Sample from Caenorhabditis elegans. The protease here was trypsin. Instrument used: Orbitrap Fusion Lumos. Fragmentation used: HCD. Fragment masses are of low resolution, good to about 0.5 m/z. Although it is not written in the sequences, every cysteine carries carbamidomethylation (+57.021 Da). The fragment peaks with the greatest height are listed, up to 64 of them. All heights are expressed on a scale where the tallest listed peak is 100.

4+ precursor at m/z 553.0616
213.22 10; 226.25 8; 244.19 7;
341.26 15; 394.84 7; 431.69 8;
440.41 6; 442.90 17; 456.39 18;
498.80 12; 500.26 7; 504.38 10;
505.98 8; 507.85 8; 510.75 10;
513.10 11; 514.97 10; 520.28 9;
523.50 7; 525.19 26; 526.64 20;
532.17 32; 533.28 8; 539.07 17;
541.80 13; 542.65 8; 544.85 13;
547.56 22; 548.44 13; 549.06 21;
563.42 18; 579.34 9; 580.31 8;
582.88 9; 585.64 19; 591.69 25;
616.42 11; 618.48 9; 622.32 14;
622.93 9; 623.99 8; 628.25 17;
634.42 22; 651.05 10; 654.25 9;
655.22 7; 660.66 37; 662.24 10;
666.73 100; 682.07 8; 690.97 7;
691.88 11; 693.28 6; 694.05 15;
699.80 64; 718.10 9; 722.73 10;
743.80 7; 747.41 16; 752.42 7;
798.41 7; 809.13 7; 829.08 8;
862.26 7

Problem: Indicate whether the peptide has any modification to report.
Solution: None to report.

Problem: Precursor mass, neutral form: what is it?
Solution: That works out to 2208.217 Da: (m/z − 1.00728) × 4.

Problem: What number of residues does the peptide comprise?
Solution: It has 19 residues.

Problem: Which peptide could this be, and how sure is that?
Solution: LVDQHLGKHPNFEKPKPPK
Certainty: 99%

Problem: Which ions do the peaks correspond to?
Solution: 213.22 is b2; 244.19 is y2; 341.26 is y3; 394.84 is y10^3; 440.41 is y11^3; 456.39 is b4; 514.97 is b9^2; 563.42 is b10^2; 591.69 is y10^2; 666.73 is y17^3; 694.05 is b12^2; 699.80 is y18^3; 752.42 is y13^2; 809.13 is y14^2

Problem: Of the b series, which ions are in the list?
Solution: b2, b4, b9, b10 and b12.

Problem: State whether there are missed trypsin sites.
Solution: Cleavage did not occur after K8; the total is 1.

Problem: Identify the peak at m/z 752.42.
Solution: The peak at m/z 752.42 is the ion y13^2, which here means the last 13 residues (GKHPNFEKPKPPK), charge 2+.